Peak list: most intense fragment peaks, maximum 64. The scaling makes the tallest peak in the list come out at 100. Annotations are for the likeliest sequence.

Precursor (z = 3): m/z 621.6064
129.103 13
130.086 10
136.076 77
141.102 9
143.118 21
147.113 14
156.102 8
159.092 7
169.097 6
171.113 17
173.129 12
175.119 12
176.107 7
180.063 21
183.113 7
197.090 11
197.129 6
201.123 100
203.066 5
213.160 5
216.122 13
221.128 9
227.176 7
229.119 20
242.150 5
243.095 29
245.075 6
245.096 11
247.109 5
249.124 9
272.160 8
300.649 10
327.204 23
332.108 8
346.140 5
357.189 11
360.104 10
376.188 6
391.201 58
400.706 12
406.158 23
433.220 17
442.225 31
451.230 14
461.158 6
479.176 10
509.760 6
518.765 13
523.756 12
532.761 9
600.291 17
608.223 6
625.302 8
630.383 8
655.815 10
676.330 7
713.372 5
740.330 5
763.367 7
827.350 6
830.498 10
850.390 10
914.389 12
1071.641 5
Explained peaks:
m/z 147.11: y1
m/z 391.20: y3
m/z 625.30: y5
m/z 740.33: y6
m/z 914.39: y8
m/z 229.12: b2
m/z 376.19: b3
m/z 129.10: y1-H2O
m/z 130.09: y1-NH3
m/z 327.20: y3-CH4SO
m/z 676.33: y6-CH4SO
m/z 763.37: y7-CH4SO
m/z 850.39: y8-CH4SO
m/z 201.12: a2
m/z 332.11: TDD internal
m/z 360.10: DDE internal
m/z 479.18: FTDD internal
Peptide candidates:
#1 DIFTDDELSSDSFPM[Oxidation]K (99%)
PTMs: oxidation on M15
Formula: C80H119N17O32S
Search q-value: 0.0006
Protein: Translationally-controlled tumor protein homolog (tct-1, Q93573)
Location: 6-21
Protein's organism: Caenorhabditis elegans
Measured neutral mass: 1861.797 Da

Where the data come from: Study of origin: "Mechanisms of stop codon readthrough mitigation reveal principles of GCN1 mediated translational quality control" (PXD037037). The study's record names Caenorhabditis elegans and Homo sapiens. Protease used: trypsin. Mass spectrometer Q Exactive HF, fragmentation HCD.